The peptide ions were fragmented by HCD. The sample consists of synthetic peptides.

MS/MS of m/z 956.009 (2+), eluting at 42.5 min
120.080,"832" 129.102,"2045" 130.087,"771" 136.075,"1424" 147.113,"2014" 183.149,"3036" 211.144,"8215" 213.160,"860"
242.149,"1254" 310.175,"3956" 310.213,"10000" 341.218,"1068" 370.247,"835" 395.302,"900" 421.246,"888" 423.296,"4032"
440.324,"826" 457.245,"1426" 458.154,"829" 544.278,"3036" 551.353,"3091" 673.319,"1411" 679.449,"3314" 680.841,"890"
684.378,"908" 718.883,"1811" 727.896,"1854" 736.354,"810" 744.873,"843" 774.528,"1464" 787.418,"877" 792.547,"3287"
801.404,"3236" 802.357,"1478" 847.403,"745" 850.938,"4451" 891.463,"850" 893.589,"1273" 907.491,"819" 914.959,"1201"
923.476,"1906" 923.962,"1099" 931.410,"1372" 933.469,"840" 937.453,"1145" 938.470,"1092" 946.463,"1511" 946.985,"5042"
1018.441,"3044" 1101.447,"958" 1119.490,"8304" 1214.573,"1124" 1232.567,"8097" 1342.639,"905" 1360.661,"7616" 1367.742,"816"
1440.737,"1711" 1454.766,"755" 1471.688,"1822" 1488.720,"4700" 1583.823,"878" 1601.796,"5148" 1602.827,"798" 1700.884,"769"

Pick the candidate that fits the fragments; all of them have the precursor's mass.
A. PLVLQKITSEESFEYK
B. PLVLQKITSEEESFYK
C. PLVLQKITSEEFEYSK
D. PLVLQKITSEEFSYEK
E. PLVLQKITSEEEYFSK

Choice B, PLVLQKITSEEESFYK.

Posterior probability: 0.99
Marked peaks: 120.08 is imm(F), 129.10 is y1-H2O, 130.09 is y1-NH3, 136.08 is imm(Y), 147.11 is y1, 183.15 is a2, 211.14 is b2, 213.16 is internal LV, 242.15 is internal LQ, 310.18 is y2, 310.21 is b3, 341.22 is internal VLQ, 370.25 is internal LQK, 395.30 is a4, 423.30 is b4, 457.25 is y3, 544.28 is y4, 551.35 is b5, 673.32 is y5, 679.45 is b6, 680.84 is y11²⁺, 684.38 is b12²⁺, 718.88 is b13-H2O²⁺, 727.90 is b13²⁺, 736.35 is y12-NH3²⁺, 744.87 is y12²⁺, 774.53 is b7-H2O, 792.55 is b7, 801.40 is y13²⁺, 802.36 is y6, 850.94 is y14²⁺, 893.59 is b8, 907.49 is y15²⁺, 931.41 is y7, 1018.44 is y8, 1119.49 is y9, 1214.57 is y10-H2O, 1232.57 is y10, 1342.64 is y11-H2O, 1360.66 is y11, 1367.74 is b12, 1454.77 is b13, 1471.69 is y12-NH3, 1488.72 is y12, 1583.82 is b14-H2O, 1601.80 is y13, 1700.88 is y14